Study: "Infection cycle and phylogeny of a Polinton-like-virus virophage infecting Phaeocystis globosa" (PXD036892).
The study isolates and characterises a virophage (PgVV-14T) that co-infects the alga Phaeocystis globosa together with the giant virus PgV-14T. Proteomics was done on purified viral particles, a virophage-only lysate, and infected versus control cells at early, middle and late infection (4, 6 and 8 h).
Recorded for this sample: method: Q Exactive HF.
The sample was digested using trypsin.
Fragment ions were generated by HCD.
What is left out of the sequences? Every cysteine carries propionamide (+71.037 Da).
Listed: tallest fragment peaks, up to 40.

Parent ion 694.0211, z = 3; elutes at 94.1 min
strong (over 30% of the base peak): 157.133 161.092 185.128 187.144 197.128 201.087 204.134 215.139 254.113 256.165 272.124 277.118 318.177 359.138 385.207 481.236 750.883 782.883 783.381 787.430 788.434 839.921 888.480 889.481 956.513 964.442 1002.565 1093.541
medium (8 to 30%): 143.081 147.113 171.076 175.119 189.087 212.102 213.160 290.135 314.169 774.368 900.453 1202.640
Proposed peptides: {"TSTILPNM[Oxidation]IGHTFAVYNGK": 0.99}
PTMs: oxidation on M8 | Formula: C93H146N24O28S | Calculated mass: 2079.0459 Da | Precursor mass error: -2.1 ppm | Matched intensity: 41% | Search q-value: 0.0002 | Measured neutral mass: 2079.041 Da | Residues the ladder does not order: T1-S2, P6-I9, G10-A14
Marked peaks: y1+ 147.113 | a2+ 161.092 | b2-H2O+ 171.076 | b2+ 189.087 | y2+ 204.134 | b3-H2O+ 272.124 | b3+ 290.135 | y3+ 318.177 | internal PNM[Oxidation] 359.138 | b4-H2O+ 385.207 | y4+ 481.236 | b14++ 750.883 | y14-NH3++ 774.368 | y14++ 782.883 | y14++ iso1 783.381 | y10+ 1093.541